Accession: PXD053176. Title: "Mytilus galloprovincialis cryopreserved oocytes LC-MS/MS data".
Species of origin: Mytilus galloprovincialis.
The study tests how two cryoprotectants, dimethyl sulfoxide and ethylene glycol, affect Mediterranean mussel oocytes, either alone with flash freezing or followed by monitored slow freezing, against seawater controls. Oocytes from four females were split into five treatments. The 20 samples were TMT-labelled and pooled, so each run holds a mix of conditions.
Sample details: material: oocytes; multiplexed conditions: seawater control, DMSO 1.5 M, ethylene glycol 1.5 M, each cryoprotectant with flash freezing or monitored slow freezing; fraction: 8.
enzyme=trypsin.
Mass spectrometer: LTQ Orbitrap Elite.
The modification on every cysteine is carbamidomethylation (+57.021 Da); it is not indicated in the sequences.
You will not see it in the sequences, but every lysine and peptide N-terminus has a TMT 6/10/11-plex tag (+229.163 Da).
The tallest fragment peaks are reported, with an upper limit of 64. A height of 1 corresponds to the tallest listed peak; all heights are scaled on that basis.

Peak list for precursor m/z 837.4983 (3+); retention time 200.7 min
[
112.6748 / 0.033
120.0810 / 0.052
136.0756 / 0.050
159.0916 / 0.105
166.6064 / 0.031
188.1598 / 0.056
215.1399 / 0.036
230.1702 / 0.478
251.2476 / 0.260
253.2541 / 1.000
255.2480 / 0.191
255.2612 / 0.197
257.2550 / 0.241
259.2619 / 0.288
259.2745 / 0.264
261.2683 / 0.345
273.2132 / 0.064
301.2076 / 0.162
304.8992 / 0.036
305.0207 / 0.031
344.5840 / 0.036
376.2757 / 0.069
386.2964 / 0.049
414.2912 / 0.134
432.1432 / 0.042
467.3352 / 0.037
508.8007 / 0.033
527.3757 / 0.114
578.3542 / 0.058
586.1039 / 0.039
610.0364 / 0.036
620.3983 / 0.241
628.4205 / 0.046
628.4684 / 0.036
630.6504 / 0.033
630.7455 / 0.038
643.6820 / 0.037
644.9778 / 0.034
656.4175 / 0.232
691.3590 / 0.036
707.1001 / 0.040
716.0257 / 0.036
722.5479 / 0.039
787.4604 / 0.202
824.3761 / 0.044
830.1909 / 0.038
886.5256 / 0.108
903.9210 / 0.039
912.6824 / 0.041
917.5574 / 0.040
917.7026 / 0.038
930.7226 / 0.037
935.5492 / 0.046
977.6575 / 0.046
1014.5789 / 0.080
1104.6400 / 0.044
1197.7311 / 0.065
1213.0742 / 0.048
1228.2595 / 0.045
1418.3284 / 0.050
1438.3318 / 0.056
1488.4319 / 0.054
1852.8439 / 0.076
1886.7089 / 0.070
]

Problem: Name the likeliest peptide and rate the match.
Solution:
* AILEMVQWLGYKPFK (confidence 0.99)

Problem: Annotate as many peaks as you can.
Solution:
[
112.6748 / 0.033 unknown
120.0810 / 0.052 imm F
136.0756 / 0.050 imm Y
159.0916 / 0.105 imm W
166.6064 / 0.031 unknown
188.1598 / 0.056 unknown
215.1399 / 0.036 unknown
230.1702 / 0.478 tag ion
251.2476 / 0.260 unknown
253.2541 / 1.000 unknown
255.2480 / 0.191 unknown
255.2612 / 0.197 unknown
257.2550 / 0.241 unknown
259.2619 / 0.288 unknown
259.2745 / 0.264 unknown
261.2683 / 0.345 unknown
273.2132 / 0.064 a1+
301.2076 / 0.162 b1+
304.8992 / 0.036 unknown
305.0207 / 0.031 unknown
344.5840 / 0.036 unknown
376.2757 / 0.069 y1+
386.2964 / 0.049 a2+
414.2912 / 0.134 b2+
432.1432 / 0.042 unknown
467.3352 / 0.037 unknown
508.8007 / 0.033 unknown
527.3757 / 0.114 b3+
578.3542 / 0.058 GYK internal
586.1039 / 0.039 unknown
610.0364 / 0.036 unknown
620.3983 / 0.241 y3+
628.4205 / 0.046 a4+
628.4684 / 0.036 unknown
630.6504 / 0.033 unknown
630.7455 / 0.038 unknown
643.6820 / 0.037 unknown
644.9778 / 0.034 unknown
656.4175 / 0.232 b4+
691.3590 / 0.036 unknown
707.1001 / 0.040 unknown
716.0257 / 0.036 unknown
722.5479 / 0.039 unknown
787.4604 / 0.202 b5+
824.3761 / 0.044 unknown
830.1909 / 0.038 unknown
886.5256 / 0.108 b6+
903.9210 / 0.039 unknown
912.6824 / 0.041 unknown
917.5574 / 0.040 unknown
917.7026 / 0.038 unknown
930.7226 / 0.037 unknown
935.5492 / 0.046 unknown
977.6575 / 0.046 y4+
1014.5789 / 0.080 b7+
1104.6400 / 0.044 unknown
1197.7311 / 0.065 y6+
1213.0742 / 0.048 unknown
1228.2595 / 0.045 unknown
1418.3284 / 0.050 unknown
1438.3318 / 0.056 unknown
1488.4319 / 0.054 unknown
1852.8439 / 0.076 unknown
1886.7089 / 0.070 unknown
]

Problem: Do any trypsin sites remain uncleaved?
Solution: The peptide contains none.

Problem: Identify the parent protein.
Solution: Probable glutamine--tRNA ligase (MGAL_10B092239B, A0A8B6FWA8), residues 333 to 347.

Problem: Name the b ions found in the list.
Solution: b1, b2, b3, b4, b5, b6 and b7.

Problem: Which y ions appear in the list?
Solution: y1, y3, y4 and y6.